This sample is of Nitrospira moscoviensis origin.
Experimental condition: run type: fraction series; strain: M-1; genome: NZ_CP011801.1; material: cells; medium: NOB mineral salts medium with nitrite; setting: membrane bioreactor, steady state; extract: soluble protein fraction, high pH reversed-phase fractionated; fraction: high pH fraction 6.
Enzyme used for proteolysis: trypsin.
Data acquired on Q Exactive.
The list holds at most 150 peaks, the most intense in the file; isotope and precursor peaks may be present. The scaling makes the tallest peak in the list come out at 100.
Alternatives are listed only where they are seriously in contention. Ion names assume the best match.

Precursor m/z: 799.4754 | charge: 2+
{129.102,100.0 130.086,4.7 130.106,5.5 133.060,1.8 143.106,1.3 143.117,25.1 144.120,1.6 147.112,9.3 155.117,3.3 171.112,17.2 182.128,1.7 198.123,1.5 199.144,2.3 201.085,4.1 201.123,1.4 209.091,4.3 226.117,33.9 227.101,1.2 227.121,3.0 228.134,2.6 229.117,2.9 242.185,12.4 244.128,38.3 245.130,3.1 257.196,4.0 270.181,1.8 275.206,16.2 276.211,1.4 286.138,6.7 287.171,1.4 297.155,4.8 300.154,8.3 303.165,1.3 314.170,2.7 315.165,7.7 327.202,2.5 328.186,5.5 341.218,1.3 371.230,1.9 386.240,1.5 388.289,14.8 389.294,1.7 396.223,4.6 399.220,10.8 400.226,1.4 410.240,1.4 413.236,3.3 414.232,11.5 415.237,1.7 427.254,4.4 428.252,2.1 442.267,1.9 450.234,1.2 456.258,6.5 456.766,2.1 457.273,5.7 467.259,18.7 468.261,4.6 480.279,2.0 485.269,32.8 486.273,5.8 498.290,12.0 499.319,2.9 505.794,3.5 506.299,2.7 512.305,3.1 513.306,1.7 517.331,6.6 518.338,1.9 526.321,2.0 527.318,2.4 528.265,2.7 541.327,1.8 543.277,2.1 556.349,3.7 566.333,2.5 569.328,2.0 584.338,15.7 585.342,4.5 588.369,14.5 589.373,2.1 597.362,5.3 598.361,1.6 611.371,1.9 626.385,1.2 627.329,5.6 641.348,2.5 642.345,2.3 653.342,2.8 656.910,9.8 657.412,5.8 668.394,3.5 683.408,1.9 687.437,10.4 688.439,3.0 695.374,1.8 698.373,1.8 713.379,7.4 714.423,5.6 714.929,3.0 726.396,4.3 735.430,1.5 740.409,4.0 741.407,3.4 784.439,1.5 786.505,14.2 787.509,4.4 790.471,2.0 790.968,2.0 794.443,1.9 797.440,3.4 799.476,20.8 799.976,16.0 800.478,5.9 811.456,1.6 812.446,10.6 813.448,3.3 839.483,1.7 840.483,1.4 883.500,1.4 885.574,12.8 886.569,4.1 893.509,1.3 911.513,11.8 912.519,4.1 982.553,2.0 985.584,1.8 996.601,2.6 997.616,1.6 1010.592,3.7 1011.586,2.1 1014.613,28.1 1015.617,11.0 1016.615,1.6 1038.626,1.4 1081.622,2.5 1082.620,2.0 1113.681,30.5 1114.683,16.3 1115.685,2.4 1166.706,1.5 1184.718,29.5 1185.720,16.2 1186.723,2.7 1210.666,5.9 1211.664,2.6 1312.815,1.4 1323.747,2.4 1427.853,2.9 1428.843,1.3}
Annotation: y1 +K at 147.112, y2 +K at 275.206, y3 +L at 388.289, y4 +E at 517.331, y5 +A at 588.369, y6 +V at 687.437, y7 +V at 786.505, y8 +V at 885.574, y9 +E at 1014.613, y10 +V at 1113.681, y11 +A at 1184.718, y12 +K at 1312.815, y12++ at 656.910, y13++ +D at 714.423, b2 +GI at 171.112, b3 +D at 286.138, b4 +K at 414.232, b5 +A at 485.269, b6 +V at 584.338, b7 +E at 713.379, b8 +V at 812.446, b9 +V at 911.513, b9++ at 456.258, b10 +V at 1010.592, b10++ at 505.794, b11 +A at 1081.622, b12 +E at 1210.666, b13 +L at 1323.747, y1-H2O at 129.102, y1-NH3 at 130.086, y2-H2O at 257.196, y4-H2O at 499.319, y9-H2O at 996.601, y11-H2O at 1166.706, b4-H2O at 396.223, b5-H2O at 467.259, b7-H2O at 695.374, b8-H2O at 794.443, b9-H2O at 893.509, a2 at 143.117, a4 at 386.240, a5 at 457.273, prec-H2O++ at 790.471, prec++ at 799.476, internal VV at 199.144, internal AE at 201.085, internal ID-CO at 201.123, internal ID at 229.117, internal LK at 242.185, internal DK at 244.128, internal VVA at 270.181, internal AVE at 300.154, internal AEL at 314.170, internal DKA at 315.165, internal VEV at 328.186, internal ELK at 371.230, internal AVEV at 399.220, internal VAEL at 413.236, internal VEVV at 427.254, internal AELK at 442.267, y1-H2O M+1 at 130.106, a2 M+1 at 144.120, internal DK M+1 at 245.130, y2 M+1 at 276.211, y3 M+1 at 389.294, internal AVEV M+1 at 400.226, b4 M+1 at 415.237, b5-H2O M+1 at 468.261, b5 M+1 at 486.273, b10++ M+1 at 506.299, y4 M+1 at 518.338, b6 M+1 at 585.342, y5 M+1 at 589.373, y12++ M+1 at 657.412, y6 M+1 at 688.439, y13++ M+1 at 714.929, y7 M+1 at 787.509, prec-H2O++ M+1 at 790.968, prec++ M+1 at 799.976, prec++ M+2 at 800.478, b8 M+1 at 813.448, b9 M+1 at 912.519, b10 M+1 at 1011.586, y9 M+1 at 1015.617, y9 M+2 at 1016.615, b11 M+1 at 1082.620, y10 M+1 at 1114.683, y10 M+2 at 1115.685, y11 M+1 at 1185.720, y11 M+2 at 1186.723, b12 M+1 at 1211.664
Suggested sequence: GIDKAVEVVVAELKK - high
Modifications: none
Formula: C72H128N18O22
Calculated mass: 1596.9451 Da
From protein: Chaperonin GroEL (groEL, A0A0K2G9S5)
Position in protein: 118-132
Observed mass: 1596.936 Da
Residues whose order the peaks leave open: G1-I2